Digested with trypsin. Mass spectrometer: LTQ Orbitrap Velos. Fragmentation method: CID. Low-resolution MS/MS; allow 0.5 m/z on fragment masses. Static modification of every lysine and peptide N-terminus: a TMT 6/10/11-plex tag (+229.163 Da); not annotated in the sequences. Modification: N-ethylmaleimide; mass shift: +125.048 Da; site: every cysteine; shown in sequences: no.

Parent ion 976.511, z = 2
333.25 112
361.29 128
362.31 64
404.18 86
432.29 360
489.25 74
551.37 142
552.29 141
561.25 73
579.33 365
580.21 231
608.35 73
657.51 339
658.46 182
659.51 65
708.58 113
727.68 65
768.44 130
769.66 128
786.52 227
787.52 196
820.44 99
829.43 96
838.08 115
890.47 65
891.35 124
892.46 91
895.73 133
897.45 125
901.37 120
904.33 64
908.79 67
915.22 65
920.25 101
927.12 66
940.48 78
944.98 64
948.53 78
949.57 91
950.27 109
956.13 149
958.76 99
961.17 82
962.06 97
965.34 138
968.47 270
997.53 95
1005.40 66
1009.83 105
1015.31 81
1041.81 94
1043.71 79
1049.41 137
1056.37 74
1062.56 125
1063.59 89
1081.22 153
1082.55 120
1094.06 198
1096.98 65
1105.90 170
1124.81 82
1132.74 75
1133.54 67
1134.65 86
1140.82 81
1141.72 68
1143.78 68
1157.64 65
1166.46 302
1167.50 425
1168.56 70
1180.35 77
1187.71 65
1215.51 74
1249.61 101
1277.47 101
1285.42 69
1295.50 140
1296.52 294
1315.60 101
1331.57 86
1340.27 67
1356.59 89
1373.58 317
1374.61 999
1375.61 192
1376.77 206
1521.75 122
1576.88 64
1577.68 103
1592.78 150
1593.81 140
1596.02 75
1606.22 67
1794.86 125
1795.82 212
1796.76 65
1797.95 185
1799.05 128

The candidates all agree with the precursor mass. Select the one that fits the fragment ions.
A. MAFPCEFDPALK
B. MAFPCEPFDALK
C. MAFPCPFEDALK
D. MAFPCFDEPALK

The answer is D, MAFPCFDEPALK. A count of matched b and y ions gives 10 for A, 8 for B, 8 for C and 12 for D.

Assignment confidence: 0.99
Assigned peaks: [(333.25, "a1"), (361.29, "b1"), (404.18, "a2"), (432.29, "b2"), (489.25, "y2"), (551.37, "a3"), (561.25, "b3-H2O"), (579.33, "b3"), (657.51, "y4"), (768.44, "y5-H2O"), (786.52, "y5"), (901.37, "y6"), (904.33, "b5"), (1166.46, "b7"), (1277.47, "b8-H2O"), (1295.50, "b8"), (1356.59, "y9-NH3"), (1373.58, "y9"), (1374.61, "b9-H2O"), (1375.61, "b9-H2O iso1"), (1576.88, "b11")]